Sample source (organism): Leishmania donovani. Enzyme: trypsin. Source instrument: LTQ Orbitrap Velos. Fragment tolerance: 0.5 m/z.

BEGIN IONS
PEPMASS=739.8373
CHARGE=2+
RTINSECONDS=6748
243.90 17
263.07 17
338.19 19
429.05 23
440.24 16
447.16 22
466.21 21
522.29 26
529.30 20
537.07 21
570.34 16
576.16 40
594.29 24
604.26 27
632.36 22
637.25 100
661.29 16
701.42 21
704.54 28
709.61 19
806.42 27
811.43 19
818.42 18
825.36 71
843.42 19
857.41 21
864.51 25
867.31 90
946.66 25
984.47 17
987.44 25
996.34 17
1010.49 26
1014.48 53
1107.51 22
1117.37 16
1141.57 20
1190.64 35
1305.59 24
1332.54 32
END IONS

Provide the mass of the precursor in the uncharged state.
1477.660 Da, which is the difference m/z − 1.00728 multiplied by 2.

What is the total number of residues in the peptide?
Number of residues: 12.

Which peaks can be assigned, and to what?
338.19 -> y2 | 466.21 -> y3 | 537.07 -> y4 | 867.31 -> y7 | 1014.48 -> y8 | 263.07 -> b2 | 1141.57 -> b10 | 447.16 -> b4-H2O | 594.29 -> b5-H2O | 996.34 -> b9-NH3 or y8-H2O

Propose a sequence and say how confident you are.
DFTTFSNEAQYR - 0.99

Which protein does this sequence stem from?
Peptidase M41 family protein (CGC20_39435, A0A504Y3N6), residues 706 to 717; it is shared, with other genes numbering 2.